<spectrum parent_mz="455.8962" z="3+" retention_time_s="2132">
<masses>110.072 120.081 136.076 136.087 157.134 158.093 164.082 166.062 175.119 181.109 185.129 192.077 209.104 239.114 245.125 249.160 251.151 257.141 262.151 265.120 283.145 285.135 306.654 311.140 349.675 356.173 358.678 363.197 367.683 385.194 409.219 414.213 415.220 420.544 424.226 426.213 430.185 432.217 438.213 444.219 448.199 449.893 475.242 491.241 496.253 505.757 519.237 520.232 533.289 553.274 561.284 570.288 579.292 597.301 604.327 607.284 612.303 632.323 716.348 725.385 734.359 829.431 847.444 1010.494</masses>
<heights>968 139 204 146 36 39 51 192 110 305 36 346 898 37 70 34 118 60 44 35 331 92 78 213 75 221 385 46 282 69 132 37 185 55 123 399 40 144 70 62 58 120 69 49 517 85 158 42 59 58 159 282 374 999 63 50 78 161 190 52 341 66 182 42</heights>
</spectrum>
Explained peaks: 175.119 (y1+ +R) | 262.151 (y2+ +S) | 409.219 (y3+ +F) | 496.253 (y4+ +S) | 597.301 (y5+ +T) | 734.359 (y6+ +H) | 367.683 (y6++) | 847.444 (y7+ +L) | 424.226 (y7++) | 505.757 (y8++ +Y) | 579.292 (y9++ +F) | 432.217 (y10+++ +H) | 209.104 (b2+ +AH) | 356.173 (b3+ +F) | 519.237 (b4+ +Y) | 632.323 (b5+ +L) | 385.194 (b6++ +H) | 158.093 (y1-NH3+) | 245.125 (y2-NH3+) | 716.348 (y6-H2O+) | 358.678 (y6-H2O++) | 829.431 (y7-H2O+) | 415.220 (y7-H2O++) | 570.288 (y9-H2O++) | 181.109 (a2+) | 491.241 (a4+) | 604.327 (a5+) | 449.893 (p-H2O+++) | 239.114 (int HT) | 251.151 (int LH) | 257.141 (int HF-CO) | 283.145 (int FY-CO) | 285.135 (int HF) | 311.140 (int FY) | 414.213 (int YLH) | 448.199 (int HFY) | 561.284 (int HFYL) | 110.072 (H immonium) | 120.081 (F immonium) | 136.076 (Y immonium)
Proposed peptides:
1. AHFYLHTSFSR - 0.99
Modifications: none; Calculated mass: 1364.6626 Da; Intensity explained: 81%; Protein: Carbohydrate sulfotransferase 12 (CHST12, Q9NRB3)

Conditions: In terms of species, the sample is from Homo sapiens. Fragmentation was done with HCD.